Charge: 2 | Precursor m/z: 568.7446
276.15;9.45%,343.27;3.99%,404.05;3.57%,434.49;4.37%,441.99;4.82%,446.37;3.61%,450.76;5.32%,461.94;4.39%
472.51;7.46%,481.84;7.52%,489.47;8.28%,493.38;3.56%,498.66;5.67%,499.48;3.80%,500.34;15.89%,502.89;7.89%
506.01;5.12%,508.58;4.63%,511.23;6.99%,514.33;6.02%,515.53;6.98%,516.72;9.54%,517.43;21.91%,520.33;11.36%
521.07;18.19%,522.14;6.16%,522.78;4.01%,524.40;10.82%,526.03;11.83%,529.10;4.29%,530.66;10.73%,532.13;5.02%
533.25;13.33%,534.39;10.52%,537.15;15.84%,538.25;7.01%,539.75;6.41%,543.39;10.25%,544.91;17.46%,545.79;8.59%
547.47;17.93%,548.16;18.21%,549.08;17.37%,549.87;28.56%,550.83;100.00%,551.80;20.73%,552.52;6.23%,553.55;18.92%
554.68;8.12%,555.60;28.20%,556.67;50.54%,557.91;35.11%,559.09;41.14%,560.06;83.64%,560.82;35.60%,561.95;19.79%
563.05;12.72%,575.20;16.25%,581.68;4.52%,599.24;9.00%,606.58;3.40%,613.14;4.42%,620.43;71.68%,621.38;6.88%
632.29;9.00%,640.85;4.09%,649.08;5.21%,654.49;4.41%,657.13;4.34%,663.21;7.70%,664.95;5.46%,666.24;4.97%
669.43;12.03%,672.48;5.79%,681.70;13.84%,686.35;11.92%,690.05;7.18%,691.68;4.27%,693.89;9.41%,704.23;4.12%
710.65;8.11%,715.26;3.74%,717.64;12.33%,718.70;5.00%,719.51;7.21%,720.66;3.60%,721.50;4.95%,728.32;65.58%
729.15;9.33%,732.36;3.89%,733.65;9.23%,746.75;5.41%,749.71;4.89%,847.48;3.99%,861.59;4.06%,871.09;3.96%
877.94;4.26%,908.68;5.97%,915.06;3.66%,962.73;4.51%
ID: SSDNIGDGDTR
Estimated confidence: 99%
Also possible: none
PTMs: none
Calculated monoisotopic mass: 1135.4742 Da
Mass error: +0.4 ppm
Bonds covered: 4 of 10
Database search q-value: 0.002
Peptide ends: one end was not made by the enzyme
Order not fixed by the main ion series: S1-D3, G6-D9, T10-R11
Marked peaks:
ion	m/z
y2	276.15
b5-NH3	500.34
b5	517.43
precursor-H2O++	560.06
y6	620.43
y6 iso1	621.38
b8-H2O	728.32
b8-H2O iso1	729.15
y7	733.65
y8	847.48
b9	861.59

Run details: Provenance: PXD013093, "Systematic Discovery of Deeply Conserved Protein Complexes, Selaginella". The origin of the sample is Selaginella moellendorffii. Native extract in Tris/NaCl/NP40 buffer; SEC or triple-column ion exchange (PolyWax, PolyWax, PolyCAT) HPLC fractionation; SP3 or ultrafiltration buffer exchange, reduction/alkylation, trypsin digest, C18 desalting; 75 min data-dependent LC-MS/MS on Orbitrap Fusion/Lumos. Experimental condition: run type: fraction series; material: green tissue; extract: native protein extract, size exclusion chromatography; fraction: SEC fraction 26. The proteins underwent trypsin digestion. Instrument | Orbitrap Fusion Lumos. The fragment scans are low resolution (about ±0.5 m/z).